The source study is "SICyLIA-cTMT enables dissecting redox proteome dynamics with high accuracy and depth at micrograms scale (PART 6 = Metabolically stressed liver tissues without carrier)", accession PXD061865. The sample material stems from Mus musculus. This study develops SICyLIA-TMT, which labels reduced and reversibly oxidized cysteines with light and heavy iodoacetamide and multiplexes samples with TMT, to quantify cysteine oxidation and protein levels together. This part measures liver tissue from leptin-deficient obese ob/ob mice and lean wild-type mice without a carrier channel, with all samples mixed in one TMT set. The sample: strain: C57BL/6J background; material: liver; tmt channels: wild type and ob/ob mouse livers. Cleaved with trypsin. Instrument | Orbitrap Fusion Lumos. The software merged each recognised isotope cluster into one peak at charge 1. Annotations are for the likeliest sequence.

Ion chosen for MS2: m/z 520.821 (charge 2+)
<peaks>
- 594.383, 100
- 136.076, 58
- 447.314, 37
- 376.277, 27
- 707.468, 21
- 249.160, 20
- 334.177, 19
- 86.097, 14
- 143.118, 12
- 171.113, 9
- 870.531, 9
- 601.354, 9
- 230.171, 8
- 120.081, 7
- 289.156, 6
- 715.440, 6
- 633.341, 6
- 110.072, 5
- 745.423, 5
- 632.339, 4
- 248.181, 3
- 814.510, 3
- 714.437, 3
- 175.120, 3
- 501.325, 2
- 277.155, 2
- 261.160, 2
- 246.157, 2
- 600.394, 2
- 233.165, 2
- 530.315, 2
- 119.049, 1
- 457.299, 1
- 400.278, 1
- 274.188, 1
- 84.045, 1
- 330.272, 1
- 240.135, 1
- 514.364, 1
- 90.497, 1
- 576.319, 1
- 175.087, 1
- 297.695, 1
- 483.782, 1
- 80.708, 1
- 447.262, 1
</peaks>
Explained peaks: y1 at 376.28, y2 at 447.31, y3 at 594.38, y4 at 707.47, y5 at 870.53, b2 at 171.11, b3 at 334.18, b4 at 447.26, b5-18 at 576.32, a2 at 143.12, internal IF-28 at 233.17, internal YI-28 at 249.16, internal IF at 261.16, internal YI at 277.16, immonium L/I at 86.10, immonium F at 120.08, immonium Y at 136.08, tag ion at 230.17
Putative peptide: AVYIFAK[+229.1629] - near certain, 98%
Formula: C49[13C]4H82N9[15N]O11 | Calculated mass: 1039.6269 Da | Cleavages seen: 5 of 6 | Neutral mass: 1039.627 Da | Order not shown by the fragments: A1-V2